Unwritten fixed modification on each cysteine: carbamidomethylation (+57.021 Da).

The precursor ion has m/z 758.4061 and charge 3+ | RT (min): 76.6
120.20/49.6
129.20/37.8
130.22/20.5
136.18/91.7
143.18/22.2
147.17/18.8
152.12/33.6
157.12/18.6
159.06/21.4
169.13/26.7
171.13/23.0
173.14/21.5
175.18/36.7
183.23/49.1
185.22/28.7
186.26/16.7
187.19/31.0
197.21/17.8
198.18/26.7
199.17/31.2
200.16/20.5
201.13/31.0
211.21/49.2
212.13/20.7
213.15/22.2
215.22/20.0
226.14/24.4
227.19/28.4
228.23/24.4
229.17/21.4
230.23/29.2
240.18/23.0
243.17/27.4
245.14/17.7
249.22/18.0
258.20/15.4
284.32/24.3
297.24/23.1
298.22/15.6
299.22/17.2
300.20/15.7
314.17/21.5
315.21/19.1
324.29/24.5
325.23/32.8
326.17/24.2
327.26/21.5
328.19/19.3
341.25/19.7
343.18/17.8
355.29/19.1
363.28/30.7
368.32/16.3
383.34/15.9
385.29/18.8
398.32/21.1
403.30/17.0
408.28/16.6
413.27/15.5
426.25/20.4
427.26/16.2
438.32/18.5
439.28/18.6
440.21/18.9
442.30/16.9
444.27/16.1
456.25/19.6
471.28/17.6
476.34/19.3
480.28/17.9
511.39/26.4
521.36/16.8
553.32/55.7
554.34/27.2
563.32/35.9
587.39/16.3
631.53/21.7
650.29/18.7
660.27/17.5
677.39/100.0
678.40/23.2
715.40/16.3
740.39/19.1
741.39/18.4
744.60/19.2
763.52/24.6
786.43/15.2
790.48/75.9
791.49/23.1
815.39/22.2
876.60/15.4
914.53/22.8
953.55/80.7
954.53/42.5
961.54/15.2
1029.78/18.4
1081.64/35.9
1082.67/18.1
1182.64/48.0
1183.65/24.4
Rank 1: GSAPLINDPLLTQYINSLGMR
P(correct): 0.99
Modifications: none
Mass error: +3.5 ppm
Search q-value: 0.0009
Precursor neutral mass: 2272.196 Da
Order taken from the database: G1-A3, P4-L5, I6-L11, G19-M20
Fragment ions: {"immonium Y": 136.18, "y1-H2O or b4++": 157.12, "y1": 175.18, "b3-H2O": 198.18, "y3": 363.28, "a5": 398.32, "b5-H2O": 408.28, "b5": 426.25, "y4": 476.34, "a6": 511.39, "b6-H2O": 521.36, "y5": 563.32, "y6": 677.39, "y6 M+1": 678.40, "y7": 790.48, "y7 M+1": 791.49, "y8": 953.55, "y8 M+1": 954.53, "y18++": 1029.78, "y9": 1081.64, "y9 M+1": 1082.67, "y10": 1182.64, "y10 M+1": 1183.65}

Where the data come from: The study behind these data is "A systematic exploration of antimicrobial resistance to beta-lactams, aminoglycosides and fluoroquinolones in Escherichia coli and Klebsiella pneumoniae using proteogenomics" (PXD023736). Organism(s): Escherichia coli. Sample details: material: cell pellet; medium: Mueller-Hinton II broth; time: overnight culture. The protein sample was treated with trypsin for digestion. MS instrument: Orbitrap Fusion Lumos | fragmentation: HCD. Fragment masses are of low resolution, good to about 0.5 m/z.